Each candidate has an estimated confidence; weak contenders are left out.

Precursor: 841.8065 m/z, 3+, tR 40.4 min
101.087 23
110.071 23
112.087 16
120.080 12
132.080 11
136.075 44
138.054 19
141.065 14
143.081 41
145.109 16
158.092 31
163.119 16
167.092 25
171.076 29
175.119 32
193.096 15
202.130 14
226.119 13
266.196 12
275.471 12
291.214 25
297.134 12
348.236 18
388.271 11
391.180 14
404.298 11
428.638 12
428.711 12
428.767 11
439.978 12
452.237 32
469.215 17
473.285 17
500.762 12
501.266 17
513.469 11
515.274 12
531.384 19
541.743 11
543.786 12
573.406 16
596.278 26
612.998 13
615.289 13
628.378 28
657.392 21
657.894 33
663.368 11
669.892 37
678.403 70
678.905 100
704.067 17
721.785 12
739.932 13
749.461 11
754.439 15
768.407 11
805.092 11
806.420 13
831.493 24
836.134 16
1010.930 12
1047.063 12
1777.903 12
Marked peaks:
* 175.119 = y(1) +R
* 596.278 = y(6)
* 806.420 = y(8) +PI
* 452.237 = y(9)++ +P
* 500.762 = y(10)++ +P
* 573.406 = b(2) +[iTRAQ4plex]-K[iTRAQ4plex]R
* 831.493 = b(4) +EE
* 678.403 = b(9)++
* 158.092 = y(1)-NH3
* 669.892 = b(9)-NH3++
* 836.134 = p-NH3+++
* 112.087 = Imm-R-NH3
* 136.075 = Imm-Y
* 145.109 = intact tag
* 678.905 = b(9)++ iso1
Match: [iTRAQ4plex]-K[iTRAQ4plex]REEAPSLRPAPPPISGGGYR
Confidence: 0.90
Precursor error: +0.6 ppm; Intensity explained: 38%; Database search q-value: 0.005; From protein: Fibrinogen beta chain (FGB, P02675); Protein positions: 52-72; Species: Homo sapiens; Residues whose order the peaks leave open: K1-R2, A5-R9, P10-A11, P14-I15, S16-Y20

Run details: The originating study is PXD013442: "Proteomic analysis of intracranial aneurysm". The sample was prepared from Homo sapiens. Experimental condition: material: brain vessel tissue; groups in itraq mix: control and three intracranial aneurysm subgroups (pooled). The protease here was trypsin. Recorded with HCD fragmentation (instrument: LTQ Orbitrap).